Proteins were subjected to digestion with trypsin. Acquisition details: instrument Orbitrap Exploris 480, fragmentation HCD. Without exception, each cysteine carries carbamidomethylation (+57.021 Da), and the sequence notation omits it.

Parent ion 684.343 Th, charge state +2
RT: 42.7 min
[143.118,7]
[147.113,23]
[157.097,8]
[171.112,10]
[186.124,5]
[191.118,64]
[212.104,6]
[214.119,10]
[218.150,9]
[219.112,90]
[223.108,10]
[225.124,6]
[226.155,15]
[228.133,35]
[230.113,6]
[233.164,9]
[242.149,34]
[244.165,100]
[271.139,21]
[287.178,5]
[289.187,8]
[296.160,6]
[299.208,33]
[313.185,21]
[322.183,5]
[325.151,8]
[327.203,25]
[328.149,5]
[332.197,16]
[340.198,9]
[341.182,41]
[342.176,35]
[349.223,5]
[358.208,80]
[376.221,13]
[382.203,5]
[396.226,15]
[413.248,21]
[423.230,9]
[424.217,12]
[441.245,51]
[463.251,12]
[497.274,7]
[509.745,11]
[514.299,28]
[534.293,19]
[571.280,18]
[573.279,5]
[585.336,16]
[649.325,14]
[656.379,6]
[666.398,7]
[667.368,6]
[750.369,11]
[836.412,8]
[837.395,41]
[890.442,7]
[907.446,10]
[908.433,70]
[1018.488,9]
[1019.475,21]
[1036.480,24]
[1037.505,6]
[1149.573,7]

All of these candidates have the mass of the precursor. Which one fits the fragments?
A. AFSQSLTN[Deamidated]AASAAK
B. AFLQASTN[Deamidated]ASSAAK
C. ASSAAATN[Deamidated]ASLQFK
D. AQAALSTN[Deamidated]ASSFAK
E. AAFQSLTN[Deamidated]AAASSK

AFLQASTN[Deamidated]ASSAAK, option B. Looking at matched b and y ions, we get 6 for A, 14 for B, 1 for C, 4 for D and 5 for E.

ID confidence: 0.99
Labelled peaks: y1 (147.113) | a2 (191.118) | int(SAA-H2O) (212.104) | y2 (218.150) | b2 (219.112) | int(SAA) (230.113) | int(LQ) (242.149) | y3 (289.187) | int(LQA) (313.185) | b3 (332.197) | y4-H2O (358.208) | y4 (376.221) | y5 (463.251) | y11-H2O++ (509.745) | y6 (534.293) | y7 (649.325) | y8 (750.369) | y9 (837.395) | y10 (908.433) | y11-H2O (1018.488) | y11-NH3 (1019.475) | y11 (1036.480) | y12 (1149.573)